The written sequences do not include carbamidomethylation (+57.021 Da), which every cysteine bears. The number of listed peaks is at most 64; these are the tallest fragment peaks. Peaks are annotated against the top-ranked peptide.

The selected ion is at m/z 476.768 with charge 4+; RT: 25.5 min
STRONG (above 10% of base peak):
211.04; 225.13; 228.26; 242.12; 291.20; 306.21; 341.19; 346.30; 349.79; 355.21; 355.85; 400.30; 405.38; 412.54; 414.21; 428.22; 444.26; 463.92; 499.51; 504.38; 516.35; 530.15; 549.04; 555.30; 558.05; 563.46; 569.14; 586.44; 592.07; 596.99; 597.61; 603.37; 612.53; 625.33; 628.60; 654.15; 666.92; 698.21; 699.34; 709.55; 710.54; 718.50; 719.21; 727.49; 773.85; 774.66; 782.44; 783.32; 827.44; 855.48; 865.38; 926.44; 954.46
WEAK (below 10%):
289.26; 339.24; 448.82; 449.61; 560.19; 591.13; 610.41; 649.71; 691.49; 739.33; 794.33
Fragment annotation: y3+ (291.20), y4+ (428.22), y5+ (499.51), y6+ (612.53), y7+ (709.55), y11++ (569.14), y12++ (625.33), y13++ (718.50), y14++ (782.44), b2+ (242.12), b3+ (341.19), b9++ (549.04), b13++ (739.33), y7-H2O+ (691.49), y7+ isotope (710.54)
What it could be:
1. LQVQWIRN(deam)GVPLAHGSK: 0.90
Mods: deamidation on N8 | Elemental formula: C86H138N26O23 | Calculated monoisotopic mass: 1903.0428 Da | Cleavages seen: 11 of 16 | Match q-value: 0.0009 | Protein's organism: Caenorhabditis elegans | Observed mass: 1903.043 Da | Residues whose order the peaks leave open: L1-Q2, R7-G9, G15-K17

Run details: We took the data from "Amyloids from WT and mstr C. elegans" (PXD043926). Sampled organism(s): Caenorhabditis elegans. Experimental condition: strain: N2; genotype: wild type; material: whole worms; time: young adult; extract: amyloid enrichment (water-recovered, NaCl-precipitated insoluble fraction). Digestion of the proteins employed trypsin. These are HCD spectra acquired on Orbitrap Fusion Lumos. Low-resolution MS/MS; allow 0.5 m/z on fragment masses.